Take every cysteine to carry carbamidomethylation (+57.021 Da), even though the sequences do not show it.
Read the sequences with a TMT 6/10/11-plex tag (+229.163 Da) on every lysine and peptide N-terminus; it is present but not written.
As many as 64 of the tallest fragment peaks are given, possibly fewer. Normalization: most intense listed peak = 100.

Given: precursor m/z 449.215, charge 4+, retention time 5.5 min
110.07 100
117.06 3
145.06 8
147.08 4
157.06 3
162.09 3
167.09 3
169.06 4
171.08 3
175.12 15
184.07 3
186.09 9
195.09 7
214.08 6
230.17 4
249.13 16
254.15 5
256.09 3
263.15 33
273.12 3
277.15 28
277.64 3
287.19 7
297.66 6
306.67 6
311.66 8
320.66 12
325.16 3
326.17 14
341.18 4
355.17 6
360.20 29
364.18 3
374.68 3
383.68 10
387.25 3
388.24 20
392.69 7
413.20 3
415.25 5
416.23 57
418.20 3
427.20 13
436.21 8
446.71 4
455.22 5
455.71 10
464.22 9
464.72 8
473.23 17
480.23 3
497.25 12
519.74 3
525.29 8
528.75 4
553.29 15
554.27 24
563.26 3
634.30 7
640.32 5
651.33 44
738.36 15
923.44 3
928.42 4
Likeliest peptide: GQ(+0.98)HSSGSGQSPGHGQR
Assignment confidence: very strong, 98%
Mods: deamidation on Q2 | Theoretical neutral mass: 1792.8404 Da | Cleavages seen: 14 of 15
Explained peaks: immonium H = 110.07, SG-CO internal = 117.06, SG internal = 145.06, GH-CO internal = 167.09, y1 = 175.12, GQ internal = 186.09, GH internal = 195.09, tag ion = 230.17, y4 2+ = 249.13, SGQ internal = 273.12, b3 2+ = 277.15, y5 2+ = 277.64, b1 = 287.19, b4-H2O 2+ = 311.66, b4 2+ = 320.66, y6 2+ = 326.17, b5-H2O 2+ = 355.17, y3 = 360.20, b5 2+ = 364.18, b6-H2O 2+ = 383.68, a2 = 388.24, b6 2+ = 392.69, b2 = 416.23, b7-H2O 2+ = 427.20, b7 2+ = 436.21, b8-H2O 2+ = 455.71, b8 2+ = 464.72, y4-NH3 = 480.23, y4 = 497.25, b9-H2O 2+ = 519.74, a3 = 525.29, b9 2+ = 528.75, b3 = 553.29, y5 = 554.27, b10-H2O 2+ = 563.26, y6-NH3 = 634.30, b4 = 640.32, y6 = 651.33, y7 = 738.36, y9 = 923.44, b8 = 928.42

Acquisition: For digestion, trypsin was used. The method of fragmentation was HCD.